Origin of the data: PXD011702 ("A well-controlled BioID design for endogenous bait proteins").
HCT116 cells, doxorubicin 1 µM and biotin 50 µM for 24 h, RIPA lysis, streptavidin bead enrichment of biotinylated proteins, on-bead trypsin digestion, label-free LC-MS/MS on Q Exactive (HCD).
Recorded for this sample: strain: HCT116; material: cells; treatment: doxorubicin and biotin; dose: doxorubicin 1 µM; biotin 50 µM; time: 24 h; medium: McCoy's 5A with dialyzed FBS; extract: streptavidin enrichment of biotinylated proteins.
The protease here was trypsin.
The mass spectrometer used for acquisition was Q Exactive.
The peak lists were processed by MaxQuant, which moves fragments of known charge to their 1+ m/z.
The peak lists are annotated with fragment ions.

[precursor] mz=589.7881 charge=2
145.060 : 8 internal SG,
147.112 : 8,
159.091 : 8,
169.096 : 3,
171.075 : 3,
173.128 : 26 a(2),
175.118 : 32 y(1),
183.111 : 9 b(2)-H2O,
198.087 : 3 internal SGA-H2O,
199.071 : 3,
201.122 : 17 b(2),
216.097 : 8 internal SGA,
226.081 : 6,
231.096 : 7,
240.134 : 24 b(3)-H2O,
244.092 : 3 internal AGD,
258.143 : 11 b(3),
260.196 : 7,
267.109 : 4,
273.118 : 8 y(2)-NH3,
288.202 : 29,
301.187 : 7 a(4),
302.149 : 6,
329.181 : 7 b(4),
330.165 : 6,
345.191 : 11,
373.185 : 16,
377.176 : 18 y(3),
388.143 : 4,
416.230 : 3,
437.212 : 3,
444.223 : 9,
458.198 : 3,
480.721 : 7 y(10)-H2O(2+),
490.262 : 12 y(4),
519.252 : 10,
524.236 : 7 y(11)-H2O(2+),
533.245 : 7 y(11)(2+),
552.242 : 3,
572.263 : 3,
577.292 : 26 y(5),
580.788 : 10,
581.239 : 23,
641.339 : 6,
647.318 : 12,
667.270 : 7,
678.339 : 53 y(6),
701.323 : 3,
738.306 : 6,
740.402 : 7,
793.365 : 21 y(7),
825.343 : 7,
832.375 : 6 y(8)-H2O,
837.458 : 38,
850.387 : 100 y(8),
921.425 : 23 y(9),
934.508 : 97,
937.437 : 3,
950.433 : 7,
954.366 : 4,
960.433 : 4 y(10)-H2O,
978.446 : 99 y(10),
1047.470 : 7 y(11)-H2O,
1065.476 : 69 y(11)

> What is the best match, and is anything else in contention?
LSGAGDTSISDR, firm